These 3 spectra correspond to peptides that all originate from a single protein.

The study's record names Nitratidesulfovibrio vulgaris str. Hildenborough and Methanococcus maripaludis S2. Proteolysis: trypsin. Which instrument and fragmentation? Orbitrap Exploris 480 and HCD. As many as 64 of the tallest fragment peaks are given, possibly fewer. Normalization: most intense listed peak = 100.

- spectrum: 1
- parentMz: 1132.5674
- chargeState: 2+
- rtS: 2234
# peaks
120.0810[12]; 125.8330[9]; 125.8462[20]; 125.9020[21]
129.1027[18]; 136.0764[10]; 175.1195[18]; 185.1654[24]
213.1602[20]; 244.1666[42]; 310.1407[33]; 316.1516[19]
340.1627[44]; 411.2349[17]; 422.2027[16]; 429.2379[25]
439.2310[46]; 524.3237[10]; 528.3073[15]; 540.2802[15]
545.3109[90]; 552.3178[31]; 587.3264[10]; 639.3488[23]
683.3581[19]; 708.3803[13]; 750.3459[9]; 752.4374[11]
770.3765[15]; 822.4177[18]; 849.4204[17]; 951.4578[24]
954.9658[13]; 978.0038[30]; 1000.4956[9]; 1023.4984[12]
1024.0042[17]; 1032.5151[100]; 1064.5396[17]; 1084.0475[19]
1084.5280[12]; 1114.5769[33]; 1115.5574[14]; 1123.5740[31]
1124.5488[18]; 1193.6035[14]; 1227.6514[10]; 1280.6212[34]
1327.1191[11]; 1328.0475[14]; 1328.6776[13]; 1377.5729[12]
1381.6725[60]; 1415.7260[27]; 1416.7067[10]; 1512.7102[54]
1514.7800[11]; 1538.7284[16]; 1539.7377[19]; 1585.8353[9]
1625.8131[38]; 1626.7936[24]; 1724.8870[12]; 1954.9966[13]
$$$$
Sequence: LSPGGQVLMTSEIENYPGFPK 90%
Fragment assignments: 120.0810 = Imm-F | 129.1027 = y1-H2O | 136.0764 = Imm-Y | 185.1654 = VL-CO internal | 213.1602 = VL internal | 244.1666 = y2 | 340.1627 = PGGQ internal | 439.2310 = PGGQV internal | 540.2802 = b6 | 545.3109 = y5 | 552.3178 = PGGQVL internal | 639.3488 = b7 | 708.3803 = y6 | 752.4374 = b8 | 822.4177 = y7 | 951.4578 = y8 | 1023.4984 = y19-H2O²⁺ | 1024.0042 = y19-NH3²⁺ | 1032.5151 = y19²⁺ | 1064.5396 = y9 | 1123.5740 = precursor-H2O²⁺ | 1280.6212 = y11 | 1381.6725 = y12 | 1512.7102 = y13 | 1539.7377 = b15-NH3

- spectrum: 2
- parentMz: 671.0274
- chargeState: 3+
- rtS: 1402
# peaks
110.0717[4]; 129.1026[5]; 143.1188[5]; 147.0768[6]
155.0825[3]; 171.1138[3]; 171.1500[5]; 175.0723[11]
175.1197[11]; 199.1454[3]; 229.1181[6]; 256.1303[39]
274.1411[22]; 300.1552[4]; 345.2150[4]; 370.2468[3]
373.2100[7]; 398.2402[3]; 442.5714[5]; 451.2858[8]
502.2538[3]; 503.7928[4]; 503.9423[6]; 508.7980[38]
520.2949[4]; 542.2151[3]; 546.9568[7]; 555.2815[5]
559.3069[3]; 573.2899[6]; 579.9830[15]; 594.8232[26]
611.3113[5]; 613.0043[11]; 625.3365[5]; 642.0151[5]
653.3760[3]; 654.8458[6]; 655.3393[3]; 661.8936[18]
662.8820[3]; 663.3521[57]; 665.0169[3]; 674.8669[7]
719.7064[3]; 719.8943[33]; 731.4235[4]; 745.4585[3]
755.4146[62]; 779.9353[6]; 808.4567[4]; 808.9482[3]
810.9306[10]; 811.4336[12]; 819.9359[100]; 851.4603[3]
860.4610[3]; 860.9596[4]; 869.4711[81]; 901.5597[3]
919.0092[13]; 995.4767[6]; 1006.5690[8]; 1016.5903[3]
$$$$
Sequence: SSVVEAIHGDDRLTGVTVR 99%
Fragment assignments: 110.0717 = Imm-H | 147.0768 = a2 | 171.1500 = VV-CO internal | 175.0723 = b2 | 175.1197 = y1 | 199.1454 = VV internal | 229.1181 = VE internal | 256.1303 = b3-H2O | 274.1411 = b3 | 300.1552 = VEA internal | 345.2150 = a4 | 373.2100 = b4 | 451.2858 = y8²⁺ | 502.2538 = b5 | 508.7980 = y9²⁺ | 555.2815 = b6-H2O | 573.2899 = b6 | 579.9830 = y16³⁺ | 594.8232 = y11²⁺ | 613.0043 = y17³⁺ | 642.0151 = y18³⁺ | 654.8458 = y12-NH3²⁺ | 663.3521 = y12²⁺ | 665.0169 = precursor-H2O³⁺ | 719.8943 = y13²⁺ | 745.4585 = y7 | 755.4146 = y14²⁺ | 810.9306 = y15-H2O²⁺ | 811.4336 = y15-H2O²⁺ isotope | 819.9359 = y15²⁺ | 860.4610 = y16-H2O²⁺ | 860.9596 = y16-NH3²⁺ | 869.4711 = y16²⁺ | 901.5597 = y8 | 919.0092 = y17²⁺ | 995.4767 = b10 | 1016.5903 = y9

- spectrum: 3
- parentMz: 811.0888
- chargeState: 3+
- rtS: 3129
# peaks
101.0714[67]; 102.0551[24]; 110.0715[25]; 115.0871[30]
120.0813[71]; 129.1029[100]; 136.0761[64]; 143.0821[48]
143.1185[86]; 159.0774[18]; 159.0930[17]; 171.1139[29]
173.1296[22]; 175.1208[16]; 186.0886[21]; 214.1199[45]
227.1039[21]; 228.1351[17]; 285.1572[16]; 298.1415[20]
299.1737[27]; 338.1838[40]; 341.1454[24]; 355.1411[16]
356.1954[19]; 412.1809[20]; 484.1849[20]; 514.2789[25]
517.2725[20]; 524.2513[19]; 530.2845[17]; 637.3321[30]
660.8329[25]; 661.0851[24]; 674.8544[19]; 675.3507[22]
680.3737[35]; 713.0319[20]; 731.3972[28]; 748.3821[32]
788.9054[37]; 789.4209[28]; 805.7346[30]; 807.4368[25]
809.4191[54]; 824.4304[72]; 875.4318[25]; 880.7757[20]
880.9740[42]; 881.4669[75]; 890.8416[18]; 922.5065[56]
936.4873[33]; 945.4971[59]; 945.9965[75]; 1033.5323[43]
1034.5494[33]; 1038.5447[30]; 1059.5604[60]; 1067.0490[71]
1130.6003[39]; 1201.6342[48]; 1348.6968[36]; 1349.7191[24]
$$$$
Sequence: GIQGWELADLFAAHLEGYAITR 99%
Fragment assignments: 101.0714 = Imm-Q | 102.0551 = Imm-E | 110.0715 = Imm-H | 115.0871 = AA-CO internal | 120.0813 = Imm-F | 136.0761 = Imm-Y | 143.0821 = AA internal | 143.1185 = a2 | 159.0930 = Imm-W | 171.1139 = b2 | 175.1208 = y1 | 186.0886 = QG internal | 299.1737 = b3 | 338.1838 = b4-H2O | 356.1954 = b4 | 530.2845 = y9²⁺ | 674.8544 = y12²⁺ | 675.3507 = y12²⁺ isotope | 680.3737 = y6 | 731.3972 = y13²⁺ | 788.9054 = y14²⁺ | 809.4191 = y7 | 824.4304 = y15²⁺ | 880.9740 = y16²⁺ | 922.5065 = y8 | 936.4873 = y17-H2O²⁺ | 945.4971 = y17²⁺ | 945.9965 = y17²⁺ isotope | 1038.5447 = y18²⁺ | 1059.5604 = y9 | 1067.0490 = y19²⁺ | 1130.6003 = y10 | 1201.6342 = y11 | 1348.6968 = y12
Apparently also in the isolation window: EASAAASAQLEDMVREVSDHLKVTLNSYPEAVIADYR (5+, m/z 810.61): 524.2513 = y4 | 637.3321 = y5 | 807.4368 = y7 | 1033.5323 = y9

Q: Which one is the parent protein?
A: Thioredoxin-disulfide reductase (trxB-2, Q72B02, Nitratidesulfovibrio vulgaris).

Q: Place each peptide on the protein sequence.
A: LSPGGQVLMTSEIENYPGFPK (35-55), GIQGWELADLFAAHLEGYAITR (56-77), SSVVEAIHGDDRLTGVTVR (199-217).

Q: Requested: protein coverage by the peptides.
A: Together they cover 62 out of 307 residues (20%).